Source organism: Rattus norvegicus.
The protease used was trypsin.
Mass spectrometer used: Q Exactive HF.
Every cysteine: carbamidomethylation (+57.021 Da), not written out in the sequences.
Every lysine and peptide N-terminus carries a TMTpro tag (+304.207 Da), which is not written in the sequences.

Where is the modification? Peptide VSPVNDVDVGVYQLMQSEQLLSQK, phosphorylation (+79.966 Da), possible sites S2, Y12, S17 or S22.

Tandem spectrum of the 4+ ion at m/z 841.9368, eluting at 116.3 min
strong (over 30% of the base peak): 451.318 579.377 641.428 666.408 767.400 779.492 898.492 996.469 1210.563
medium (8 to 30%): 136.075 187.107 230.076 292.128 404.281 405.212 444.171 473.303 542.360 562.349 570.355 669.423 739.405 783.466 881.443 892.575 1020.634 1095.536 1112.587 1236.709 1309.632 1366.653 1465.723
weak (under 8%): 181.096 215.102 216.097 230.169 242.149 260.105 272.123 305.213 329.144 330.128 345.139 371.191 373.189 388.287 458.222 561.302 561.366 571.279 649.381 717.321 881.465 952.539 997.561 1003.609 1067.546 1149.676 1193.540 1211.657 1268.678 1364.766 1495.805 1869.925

Evidence: b4 at 767.400, b6 at 996.469 and b8 at 1210.563. Fits S2. Does not fit Y12. b4 at 767.400, b6 at 996.469 and b8 at 1210.563: consistent with S2, not with S17. Take y3 at 666.408, b4 at 767.400 and y4 at 779.492: this evidence fits S2 and not S22. It sits on S2: VS[Phospho]PVNDVDVGVYQLMQSEQLLSQK.

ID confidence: high
Explained peaks:
  451.318 y1
  579.377 y2
  666.408 y3
  779.492 y4
  892.575 y5
  1020.634 y6
  1149.676 y7
  1236.709 y8
  1364.766 y9
  1495.805 y10
  404.281 b1
  571.279 b2
  767.400 b4
  881.443 b5
  996.469 b6
  1095.536 b7
  1210.563 b8
  1309.632 b9
  1366.653 b10
  1465.723 b11
  1869.925 b14
  561.366 y2-18
  562.349 y2-17
  649.381 y3-17
  1003.609 y6-17
  739.405 y10-18^2
  473.303 b2-98
  570.355 b3-98
  669.423 b4-98
  783.466 b5-98
  898.492 b6-98
  997.561 b7-98
  1112.587 b8-98
  1193.540 b8-17
  1211.657 b9-98
  1268.678 b10-98
  1067.546 a7
  187.107 internal DV-28
  215.102 internal DV
  216.097 internal QS
  230.076 internal ND
  242.149 internal QL
  260.105 internal MQ
  272.123 internal DVG
  292.128 internal YQ
  329.144 internal VND
  330.128 internal DVD
  345.139 internal QSE
  371.191 internal EQL
  373.189 internal QLM
  405.212 internal YQL
  444.171 internal NDVD
  458.222 internal SEQL
  136.075 immonium Y
  305.213 intact tag